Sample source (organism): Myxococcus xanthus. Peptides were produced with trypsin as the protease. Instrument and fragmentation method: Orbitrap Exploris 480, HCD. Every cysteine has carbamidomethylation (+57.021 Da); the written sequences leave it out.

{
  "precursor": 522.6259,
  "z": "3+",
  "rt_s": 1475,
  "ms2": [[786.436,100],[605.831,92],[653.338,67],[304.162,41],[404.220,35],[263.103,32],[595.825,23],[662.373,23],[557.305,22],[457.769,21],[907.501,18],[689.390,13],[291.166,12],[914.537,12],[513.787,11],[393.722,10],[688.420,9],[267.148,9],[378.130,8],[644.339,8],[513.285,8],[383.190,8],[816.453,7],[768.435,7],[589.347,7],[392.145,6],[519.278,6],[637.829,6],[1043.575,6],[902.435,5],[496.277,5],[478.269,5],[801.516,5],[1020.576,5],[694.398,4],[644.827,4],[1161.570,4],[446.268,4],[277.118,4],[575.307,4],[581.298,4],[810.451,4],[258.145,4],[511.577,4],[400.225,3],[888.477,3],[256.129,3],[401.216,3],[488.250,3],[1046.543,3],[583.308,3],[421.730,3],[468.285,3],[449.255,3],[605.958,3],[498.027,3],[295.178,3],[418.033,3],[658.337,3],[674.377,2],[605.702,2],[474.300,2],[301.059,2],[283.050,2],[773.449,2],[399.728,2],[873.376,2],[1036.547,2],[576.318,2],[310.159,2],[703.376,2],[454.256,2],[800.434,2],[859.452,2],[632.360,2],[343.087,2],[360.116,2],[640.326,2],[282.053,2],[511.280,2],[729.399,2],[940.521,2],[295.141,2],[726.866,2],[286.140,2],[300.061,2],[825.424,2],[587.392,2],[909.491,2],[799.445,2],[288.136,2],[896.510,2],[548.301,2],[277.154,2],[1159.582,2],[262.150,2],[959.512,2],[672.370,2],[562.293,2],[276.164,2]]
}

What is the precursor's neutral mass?
1564.856 Da, which is the difference m/z − 1.00728 multiplied by 3.

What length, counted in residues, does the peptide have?
14 residues long.

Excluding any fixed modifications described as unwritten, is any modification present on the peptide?
The answer is no.

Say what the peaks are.
- PSA internal, 256.129
- y2, 304.162
- y11 3+, 404.220
- y7 2+, 421.730
- y8 2+, 478.269
- y9 2+, 513.787
- y10-H2O 2+, 548.301
- y10 2+, 557.305
- y11 2+, 605.831
- y12 2+, 662.373
- y7-NH3, 825.424

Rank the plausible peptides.
EILPSALGPLRDER
Match confidence: very strong
Other possibilities: none
Probably co-isolated: DFDFEKPGLDISGK (3+, m/z 523.26): b2 263.103, y3 291.166, b3 378.130, y5 519.278, y6 632.360, y8 786.436, y9 914.537, y10 1043.575